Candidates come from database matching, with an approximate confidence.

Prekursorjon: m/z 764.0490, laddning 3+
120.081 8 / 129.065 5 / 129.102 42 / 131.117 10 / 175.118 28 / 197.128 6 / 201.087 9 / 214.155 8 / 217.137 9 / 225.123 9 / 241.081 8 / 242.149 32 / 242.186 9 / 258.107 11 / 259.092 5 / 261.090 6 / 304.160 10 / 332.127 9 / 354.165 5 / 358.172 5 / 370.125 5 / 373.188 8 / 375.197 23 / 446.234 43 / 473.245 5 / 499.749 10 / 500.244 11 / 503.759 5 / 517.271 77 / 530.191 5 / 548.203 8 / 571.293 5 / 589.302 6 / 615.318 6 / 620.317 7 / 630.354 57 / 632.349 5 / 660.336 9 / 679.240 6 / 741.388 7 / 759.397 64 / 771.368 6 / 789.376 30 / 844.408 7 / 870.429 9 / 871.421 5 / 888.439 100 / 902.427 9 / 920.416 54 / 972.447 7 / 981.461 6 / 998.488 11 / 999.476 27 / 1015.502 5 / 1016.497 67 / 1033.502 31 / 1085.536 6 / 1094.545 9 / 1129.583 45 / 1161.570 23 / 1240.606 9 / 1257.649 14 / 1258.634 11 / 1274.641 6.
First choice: LKSMEAEMIQLQEELAAAER
How sure: 98%
Modifications: none; Elemental formula: C96H164N26O34S2; Theoretical neutral mass: 2289.1345 Da; Precursor mass error: -4.1 ppm; Bond coverage: 17 of 19; Source protein: Myosin-9 (MYH9, P35579); Neutral mass: 2289.125 Da
Fragment matches: 175.118 [y1 +R] | 304.160 [y2 +E] | 375.197 [y3 +A] | 446.234 [y4 +A] | 517.271 [y5 +A] | 630.354 [y6 +L] | 759.397 [y7 +E] | 888.439 [y8 +E] | 1016.497 [y9 +Q] | 1129.583 [y10 +L] | 1257.649 [y11 +Q] | 981.461 [y17(2+)] | 242.186 [b2 +LK] | 589.302 [b5 +SME] | 660.336 [b6 +A] | 789.376 [b7 +E] | 920.416 [b8 +M] | 1033.502 [b9 +I] | 1161.570 [b10 +Q] | 1274.641 [b11 +L] | 358.172 [y3-NH3] | 500.244 [y5-NH3] | 741.388 [y7-H2O] | 870.429 [y8-H2O] | 998.488 [y9-H2O] | 999.476 [y9-NH3] | 499.749 [y9-H2O(2+)] | 1240.606 [y11-NH3] | 620.317 [y11-H2O(2+)] | 571.293 [b5-H2O] | 771.368 [b7-H2O] | 201.087 [int. EA] | 214.155 [int. IQ-CO] | 241.081 [int. EE-H2O] | 242.149 [int. IQ] | 258.107 [int. QE] | 259.092 [int. EE] | 261.090 [int. ME] | 332.127 [int. MEA] | 373.188 [int. MIQ]

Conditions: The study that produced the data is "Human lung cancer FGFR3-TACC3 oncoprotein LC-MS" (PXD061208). Sample: Homo sapiens. The sample: strain: A549; material: cell lysate immunoprecipitate; genotype: FGFR3 overexpression; extract: anti-FLAG immunoprecipitation. Proteins were cut into peptides with trypsin. The mass spectrometer used was Orbitrap Exploris 480, with HCD as the fragmentation method.